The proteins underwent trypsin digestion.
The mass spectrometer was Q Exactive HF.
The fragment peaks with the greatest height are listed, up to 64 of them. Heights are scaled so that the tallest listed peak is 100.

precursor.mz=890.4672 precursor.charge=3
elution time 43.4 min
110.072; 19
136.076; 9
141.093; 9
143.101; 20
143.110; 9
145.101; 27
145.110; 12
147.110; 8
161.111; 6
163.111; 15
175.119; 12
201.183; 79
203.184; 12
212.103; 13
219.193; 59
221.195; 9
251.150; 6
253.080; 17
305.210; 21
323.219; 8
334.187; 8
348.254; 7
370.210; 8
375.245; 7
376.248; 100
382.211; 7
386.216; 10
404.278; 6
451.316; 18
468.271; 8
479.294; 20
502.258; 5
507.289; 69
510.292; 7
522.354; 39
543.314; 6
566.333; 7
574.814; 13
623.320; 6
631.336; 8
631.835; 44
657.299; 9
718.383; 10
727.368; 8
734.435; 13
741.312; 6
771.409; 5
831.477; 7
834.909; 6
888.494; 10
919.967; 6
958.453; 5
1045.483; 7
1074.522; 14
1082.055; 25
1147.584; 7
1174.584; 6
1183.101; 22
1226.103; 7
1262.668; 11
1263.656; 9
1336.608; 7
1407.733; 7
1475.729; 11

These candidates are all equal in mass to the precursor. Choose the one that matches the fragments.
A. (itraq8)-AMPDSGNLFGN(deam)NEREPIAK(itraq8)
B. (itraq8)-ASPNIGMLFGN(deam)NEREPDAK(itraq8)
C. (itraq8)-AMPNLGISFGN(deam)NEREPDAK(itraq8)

(C)

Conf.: strong
Identified fragments:
212.103	int(PN)
348.254	a1
376.248	b1
382.211	int(PNLG)
451.316	y1
479.294	a2
507.289	b2
510.292	y6^2
522.354	y2
574.814	y7^2
623.320	y8-NH3^2
631.835	y8^2
718.383	b4
734.435	y4
831.477	b5
834.909	y12^2
888.494	b6
919.967	y14^2
1074.522	b17^2
1082.055	y17^2
1147.584	y18^2
1262.668	y8
1407.733	b11